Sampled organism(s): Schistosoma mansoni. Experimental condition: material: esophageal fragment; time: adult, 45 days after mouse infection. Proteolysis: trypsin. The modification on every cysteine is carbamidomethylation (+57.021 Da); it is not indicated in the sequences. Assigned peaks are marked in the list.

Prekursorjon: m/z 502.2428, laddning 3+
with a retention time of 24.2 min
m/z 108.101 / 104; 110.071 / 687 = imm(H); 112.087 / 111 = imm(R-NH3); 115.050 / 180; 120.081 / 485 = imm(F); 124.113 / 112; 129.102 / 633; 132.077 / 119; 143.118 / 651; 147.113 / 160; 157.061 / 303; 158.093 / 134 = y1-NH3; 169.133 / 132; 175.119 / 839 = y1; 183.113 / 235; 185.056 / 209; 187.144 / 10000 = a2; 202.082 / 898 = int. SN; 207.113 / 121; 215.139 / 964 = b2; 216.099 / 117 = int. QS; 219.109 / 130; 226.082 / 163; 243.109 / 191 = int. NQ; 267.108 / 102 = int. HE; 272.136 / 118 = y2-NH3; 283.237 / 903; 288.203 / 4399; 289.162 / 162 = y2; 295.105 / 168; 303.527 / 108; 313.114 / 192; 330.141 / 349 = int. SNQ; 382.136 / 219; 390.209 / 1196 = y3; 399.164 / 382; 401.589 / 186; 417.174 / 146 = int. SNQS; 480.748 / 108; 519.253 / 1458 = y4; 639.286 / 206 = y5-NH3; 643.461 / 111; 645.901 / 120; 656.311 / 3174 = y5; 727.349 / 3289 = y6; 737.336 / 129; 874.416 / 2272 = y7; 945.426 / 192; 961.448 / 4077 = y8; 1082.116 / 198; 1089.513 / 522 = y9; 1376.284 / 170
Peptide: TISNQSFAHETNR, 99%
Modified residues: none | Elemental formula: C62H97N21O23 | Theoretical neutral mass: 1503.7066 Da | Error: -0.0 ppm | Share of listed intensity explained: 74% | Backbone bonds with an ion: 10 of 12 | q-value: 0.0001 | From protein: Ras-associating domain-containing protein (A0A3Q0KQU8) | Protein positions: 608-620 | Neutral mass: 1503.707 Da